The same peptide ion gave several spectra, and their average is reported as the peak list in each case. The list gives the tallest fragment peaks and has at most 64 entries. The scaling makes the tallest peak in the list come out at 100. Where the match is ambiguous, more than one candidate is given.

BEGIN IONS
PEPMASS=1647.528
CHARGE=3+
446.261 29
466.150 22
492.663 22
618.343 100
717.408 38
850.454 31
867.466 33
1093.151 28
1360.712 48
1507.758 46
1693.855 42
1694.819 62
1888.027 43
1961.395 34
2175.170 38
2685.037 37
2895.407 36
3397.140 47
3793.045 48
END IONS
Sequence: LDPVTLEVTKAIHNDLKPFGATIN(deam)NTTQTLWFGNTVNSAVTAIDAK
Reliability: speculative
Other contenders: LDPVTLEVTKAIHNDLKPFGATINN(deam)TTQTLWFGNTVNSAVTAIDAK, speculative
Fragment matches (top candidate):
* 618.343 = y6
* 1360.712 = y14
* 1507.758 = y15
* 1888.027 = b17
* 1693.855 = y16
* 717.408 = y7
* 867.466 = b8
* 446.261 = y4

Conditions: Sample: Escherichia coli. Peptides were fragmented with HCD.